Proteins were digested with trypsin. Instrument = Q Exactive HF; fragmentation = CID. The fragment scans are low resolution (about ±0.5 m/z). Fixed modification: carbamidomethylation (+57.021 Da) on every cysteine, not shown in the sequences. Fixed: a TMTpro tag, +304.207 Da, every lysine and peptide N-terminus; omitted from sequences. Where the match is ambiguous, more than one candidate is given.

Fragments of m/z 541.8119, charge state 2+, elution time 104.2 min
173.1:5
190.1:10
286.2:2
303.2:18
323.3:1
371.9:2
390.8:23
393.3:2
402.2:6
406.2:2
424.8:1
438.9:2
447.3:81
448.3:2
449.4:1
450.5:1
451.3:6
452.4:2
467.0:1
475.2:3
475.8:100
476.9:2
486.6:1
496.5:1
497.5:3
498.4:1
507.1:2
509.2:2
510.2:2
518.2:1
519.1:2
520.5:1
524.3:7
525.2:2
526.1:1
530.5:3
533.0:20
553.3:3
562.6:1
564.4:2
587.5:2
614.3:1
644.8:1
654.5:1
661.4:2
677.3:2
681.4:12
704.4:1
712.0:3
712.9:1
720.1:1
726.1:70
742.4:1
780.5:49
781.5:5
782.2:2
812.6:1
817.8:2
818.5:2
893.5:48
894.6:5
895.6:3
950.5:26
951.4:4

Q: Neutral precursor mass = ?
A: 1081.609 Da, obtained as 2 × (m/z − 1.00728).

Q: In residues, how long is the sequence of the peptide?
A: The peptide has 7 residues.

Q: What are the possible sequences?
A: TFQVLGN 0.99

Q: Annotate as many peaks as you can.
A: {"780.5": "b4", "893.5": "b5", "950.5": "b6", "533.0": "prec-H2O 2+", "303.2": "y3", "681.4": "b3", "190.1": "y2", "402.2": "y4", "894.6": "b5 isotope", "781.5": "b4 isotope", "173.1": "y2-NH3", "951.4": "b6 isotope", "553.3": "b2"}

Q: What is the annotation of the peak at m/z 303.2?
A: Assignment for m/z 303.2: y3, i.e. the last 3 residues (LGN), charge 1+.